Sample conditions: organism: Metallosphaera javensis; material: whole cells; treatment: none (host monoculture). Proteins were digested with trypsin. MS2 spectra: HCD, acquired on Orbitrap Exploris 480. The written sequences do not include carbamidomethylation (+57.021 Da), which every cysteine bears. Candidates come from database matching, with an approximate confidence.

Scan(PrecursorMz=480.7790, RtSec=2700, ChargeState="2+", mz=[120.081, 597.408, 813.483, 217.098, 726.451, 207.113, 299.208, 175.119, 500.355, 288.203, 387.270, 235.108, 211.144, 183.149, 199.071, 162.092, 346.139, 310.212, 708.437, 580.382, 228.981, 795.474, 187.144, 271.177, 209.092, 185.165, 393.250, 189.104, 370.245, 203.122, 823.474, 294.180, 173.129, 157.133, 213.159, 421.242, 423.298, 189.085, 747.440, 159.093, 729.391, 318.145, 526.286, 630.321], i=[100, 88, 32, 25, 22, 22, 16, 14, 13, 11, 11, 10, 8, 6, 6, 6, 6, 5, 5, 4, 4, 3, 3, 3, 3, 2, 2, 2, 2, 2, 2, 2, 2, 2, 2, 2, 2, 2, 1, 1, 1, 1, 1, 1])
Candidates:
1. FSEPLVLR: 99%
PTMs: none; Precursor mass error: -0.6 ppm; Bond coverage: 7 of 7; Order not fixed by the main ion series: none
Annotation:
ion	m/z
immonium F	120.081
y1	175.119
int PL-CO	183.149
int LV-CO	185.165
a2	207.113
int PL	211.144
int LV	213.159
b2-H2O	217.098
b2	235.108
y2-NH3	271.177
y2	288.203
y5^2	299.208
int PLV	310.212
b3-H2O	346.139
y3-NH3	370.245
y3	387.270
int PLVL	423.298
y4	500.355
y5-NH3	580.382
y5	597.408
y6-H2O	708.437
y6	726.451
y7-H2O	795.474
y7	813.483